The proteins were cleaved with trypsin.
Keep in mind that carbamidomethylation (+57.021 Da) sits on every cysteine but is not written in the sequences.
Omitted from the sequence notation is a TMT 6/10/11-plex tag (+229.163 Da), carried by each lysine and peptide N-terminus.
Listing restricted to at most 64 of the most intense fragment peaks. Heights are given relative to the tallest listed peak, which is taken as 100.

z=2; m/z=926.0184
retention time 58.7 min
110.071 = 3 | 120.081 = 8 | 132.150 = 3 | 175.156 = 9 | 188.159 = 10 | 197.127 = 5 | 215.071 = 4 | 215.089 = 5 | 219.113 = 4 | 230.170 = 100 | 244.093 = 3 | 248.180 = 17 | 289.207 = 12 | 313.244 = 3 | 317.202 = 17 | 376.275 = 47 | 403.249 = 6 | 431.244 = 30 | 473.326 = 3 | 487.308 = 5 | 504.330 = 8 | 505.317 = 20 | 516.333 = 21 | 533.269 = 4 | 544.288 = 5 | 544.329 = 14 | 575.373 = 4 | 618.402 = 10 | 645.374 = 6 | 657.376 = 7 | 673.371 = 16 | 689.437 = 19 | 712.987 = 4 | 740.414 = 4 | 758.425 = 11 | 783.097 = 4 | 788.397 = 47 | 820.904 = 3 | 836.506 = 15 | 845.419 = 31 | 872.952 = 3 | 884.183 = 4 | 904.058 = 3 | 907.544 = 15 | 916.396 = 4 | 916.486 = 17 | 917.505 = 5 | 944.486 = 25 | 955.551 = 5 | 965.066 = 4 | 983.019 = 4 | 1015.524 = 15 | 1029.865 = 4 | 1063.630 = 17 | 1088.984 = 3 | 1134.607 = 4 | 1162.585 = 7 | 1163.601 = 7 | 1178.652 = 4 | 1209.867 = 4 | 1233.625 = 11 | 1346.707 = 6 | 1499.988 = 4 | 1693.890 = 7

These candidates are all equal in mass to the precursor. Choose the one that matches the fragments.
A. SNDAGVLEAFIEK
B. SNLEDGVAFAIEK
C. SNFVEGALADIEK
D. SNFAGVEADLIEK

Candidate B.

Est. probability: 0.99
Ion assignments:
376.275: y1
505.317: y2
618.402: y3
689.437: y4
836.506: y5
907.544: y6
1063.630: y8
1178.652: y9
317.202: b1
431.244: b2
544.329: b3
673.371: b4
788.397: b5
845.419: b6
944.486: b7
1015.524: b8
1162.585: b9
1233.625: b10
1346.707: b11
487.308: y2-H2O
289.207: a1
403.249: a2
516.333: a3
645.374: a4
916.486: a7
917.505: parent-NH3 2+
219.113: internal AF
120.081: immonium F
230.170: intact tag